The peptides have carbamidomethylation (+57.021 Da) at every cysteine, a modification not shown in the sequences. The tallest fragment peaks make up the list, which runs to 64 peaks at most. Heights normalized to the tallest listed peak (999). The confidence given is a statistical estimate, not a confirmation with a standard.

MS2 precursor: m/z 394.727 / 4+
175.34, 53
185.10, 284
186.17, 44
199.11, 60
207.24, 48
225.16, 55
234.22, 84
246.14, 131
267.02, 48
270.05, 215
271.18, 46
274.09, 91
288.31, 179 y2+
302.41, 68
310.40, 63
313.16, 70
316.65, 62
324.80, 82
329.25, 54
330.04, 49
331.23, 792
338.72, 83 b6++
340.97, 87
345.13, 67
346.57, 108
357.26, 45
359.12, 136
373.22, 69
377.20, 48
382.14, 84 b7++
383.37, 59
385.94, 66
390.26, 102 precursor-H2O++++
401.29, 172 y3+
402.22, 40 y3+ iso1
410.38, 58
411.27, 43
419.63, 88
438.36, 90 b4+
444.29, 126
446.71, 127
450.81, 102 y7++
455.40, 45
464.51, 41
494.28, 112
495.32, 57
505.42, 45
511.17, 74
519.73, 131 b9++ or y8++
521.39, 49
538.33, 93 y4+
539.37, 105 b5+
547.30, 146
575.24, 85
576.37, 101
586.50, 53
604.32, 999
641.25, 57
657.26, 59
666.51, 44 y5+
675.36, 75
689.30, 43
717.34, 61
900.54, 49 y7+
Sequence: RLPATHSFQHLLR
Confidence: 99%
Mods: none; Share of listed intensity explained: 18%; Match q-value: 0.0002; Protein match: Ras and Rab interactor 1 (Rin1, Q921Q7); Residues: 606-618; Species: Mus musculus; Measured neutral mass: 1574.879 Da; Order not shown by the fragments: R1-A4, L12-R13

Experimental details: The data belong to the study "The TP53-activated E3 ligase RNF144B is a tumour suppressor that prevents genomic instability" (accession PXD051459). Sample species: Mus musculus. Sample details: material: oncogene-expressing (E1A, HRas G12V) mouse embryonic fibroblasts; genotype: Rnf144b knockdown (shRNA); medium: DMEM with 10% FBS. enzyme=trypsin. Acquisition details: instrument Orbitrap Eclipse, fragmentation HCD. Expect fragment mass errors of up to 0.5 m/z.